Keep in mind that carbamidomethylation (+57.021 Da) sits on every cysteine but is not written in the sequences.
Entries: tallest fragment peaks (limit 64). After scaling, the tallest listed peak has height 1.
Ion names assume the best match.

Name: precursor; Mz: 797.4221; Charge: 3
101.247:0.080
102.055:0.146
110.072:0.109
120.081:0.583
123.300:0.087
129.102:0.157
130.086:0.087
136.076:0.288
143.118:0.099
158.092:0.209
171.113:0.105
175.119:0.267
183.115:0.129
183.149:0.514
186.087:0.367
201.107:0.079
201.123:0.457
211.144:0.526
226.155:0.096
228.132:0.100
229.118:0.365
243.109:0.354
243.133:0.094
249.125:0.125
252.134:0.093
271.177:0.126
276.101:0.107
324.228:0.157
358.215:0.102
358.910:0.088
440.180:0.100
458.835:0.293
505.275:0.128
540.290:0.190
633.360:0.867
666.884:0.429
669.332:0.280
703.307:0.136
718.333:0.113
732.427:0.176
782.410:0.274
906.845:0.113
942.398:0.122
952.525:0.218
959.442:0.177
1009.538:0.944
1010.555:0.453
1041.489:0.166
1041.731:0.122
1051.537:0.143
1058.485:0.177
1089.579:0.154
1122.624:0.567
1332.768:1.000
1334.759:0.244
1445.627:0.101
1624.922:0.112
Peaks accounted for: {"y1": 175.12, "y4": 540.29, "y5": 669.33, "y6": 782.41, "y8": 952.53, "y9": 1009.54, "y9^2": 505.28, "y10": 1122.62, "y12": 1332.77, "y12^2": 666.88, "b2": 186.09, "b3": 243.11, "b10": 959.44, "b11": 1058.49, "b10-17": 942.40, "a2": 158.09, "int GL-28": 143.12, "int GL": 171.11, "int PL-28": 183.15, "int LD-28": 201.12, "int PL": 211.14, "int LD": 229.12, "int LE": 243.13, "int M[Oxidation]Q": 276.10, "int PLL": 324.23, "immonium E": 102.06, "immonium H": 110.07}
Likeliest peptide: NAGLM[Oxidation]QEAGAVPLLGGLLEHLDR
How sure: high
Formula: C103H172N30O33S
Monoisotopic mass: 2389.2424 Da
Precursor error: +0.9 ppm
Share of listed intensity explained: 60%
Backbone bonds with an ion: 11 of 22
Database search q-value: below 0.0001
Protein's organism: Homo sapiens
Measured neutral mass: 2389.244 Da
Order taken from the database: N1-A2, L4-A10, P12-L13, G16-L17, H20-D22

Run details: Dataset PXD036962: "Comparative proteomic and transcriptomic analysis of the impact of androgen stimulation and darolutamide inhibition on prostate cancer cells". The sample was obtained from Homo sapiens. Proteins were subjected to digestion with trypsin. The mass spectrometer used was Q Exactive Plus, with HCD as the fragmentation method.